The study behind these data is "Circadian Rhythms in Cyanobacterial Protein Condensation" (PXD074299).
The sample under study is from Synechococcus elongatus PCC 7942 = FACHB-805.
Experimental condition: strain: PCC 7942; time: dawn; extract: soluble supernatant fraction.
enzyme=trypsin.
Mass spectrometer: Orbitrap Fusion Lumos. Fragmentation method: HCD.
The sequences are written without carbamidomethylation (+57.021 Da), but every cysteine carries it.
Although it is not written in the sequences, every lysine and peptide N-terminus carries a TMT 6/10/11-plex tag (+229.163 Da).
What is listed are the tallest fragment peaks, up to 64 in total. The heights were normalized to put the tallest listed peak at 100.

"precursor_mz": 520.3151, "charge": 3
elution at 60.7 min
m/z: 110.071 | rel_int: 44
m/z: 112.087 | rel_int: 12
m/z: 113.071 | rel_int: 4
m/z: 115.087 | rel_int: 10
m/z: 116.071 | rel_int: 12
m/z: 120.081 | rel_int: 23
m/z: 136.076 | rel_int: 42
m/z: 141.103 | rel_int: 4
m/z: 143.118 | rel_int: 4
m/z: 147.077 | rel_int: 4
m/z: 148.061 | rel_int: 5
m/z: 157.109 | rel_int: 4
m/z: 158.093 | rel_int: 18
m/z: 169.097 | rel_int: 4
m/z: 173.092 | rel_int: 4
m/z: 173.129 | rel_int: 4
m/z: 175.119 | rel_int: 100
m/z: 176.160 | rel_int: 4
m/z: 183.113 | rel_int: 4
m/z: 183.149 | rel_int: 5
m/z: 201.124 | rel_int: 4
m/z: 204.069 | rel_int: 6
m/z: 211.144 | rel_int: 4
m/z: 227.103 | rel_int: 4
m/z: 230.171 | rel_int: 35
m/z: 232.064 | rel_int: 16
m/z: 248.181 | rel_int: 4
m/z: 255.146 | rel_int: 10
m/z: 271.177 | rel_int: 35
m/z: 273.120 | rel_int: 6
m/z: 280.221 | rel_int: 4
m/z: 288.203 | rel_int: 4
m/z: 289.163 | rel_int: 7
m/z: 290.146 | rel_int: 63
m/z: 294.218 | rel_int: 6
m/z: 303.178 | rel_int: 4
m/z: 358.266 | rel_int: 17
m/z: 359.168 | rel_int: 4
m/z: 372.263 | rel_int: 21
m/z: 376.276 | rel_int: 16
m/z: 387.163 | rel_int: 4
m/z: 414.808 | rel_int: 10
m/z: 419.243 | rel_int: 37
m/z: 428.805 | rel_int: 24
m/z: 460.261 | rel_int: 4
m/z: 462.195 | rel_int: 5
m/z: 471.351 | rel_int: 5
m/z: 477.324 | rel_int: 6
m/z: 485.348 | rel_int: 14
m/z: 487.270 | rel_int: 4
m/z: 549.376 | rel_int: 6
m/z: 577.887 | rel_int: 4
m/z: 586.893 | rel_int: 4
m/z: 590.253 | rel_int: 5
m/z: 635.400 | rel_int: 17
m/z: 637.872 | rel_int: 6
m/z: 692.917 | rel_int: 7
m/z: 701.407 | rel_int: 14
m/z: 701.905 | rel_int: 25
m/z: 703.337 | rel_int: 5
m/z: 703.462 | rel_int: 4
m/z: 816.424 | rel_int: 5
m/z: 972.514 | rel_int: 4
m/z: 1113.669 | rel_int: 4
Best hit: KGVLIQGN(deam)DR - 99%
Mods: deamidation on N8; Theoretical neutral mass: 1557.9244 Da; Mass error: -0.6 ppm; Intensity explained: 45%; Backbone bonds with an ion: 8 of 9; Source protein: Elongation factor G (fusA, Q31PV4); Position in protein: 246-255; Species: Synechococcus elongatus; Order not fixed by the main ion series: G2-V3
Annotation: 112.087 Imm-R-NH3 | 157.109 y1-H2O | 158.093 y1-NH3 | 175.119 y1 | 230.171 cleaved tag | 273.120 y2-NH3 | 290.146 y2 | 294.218 b1++ | 372.263 b3++ | 387.163 y3-H2O | 428.805 b4++ | 462.195 y4 | 485.348 b5++ | 549.376 b6++ | 577.887 b7++ | 590.253 y5 | 635.400 b8++ | 692.917 b9++ | 703.337 y6 | 816.424 y7 | 972.514 y9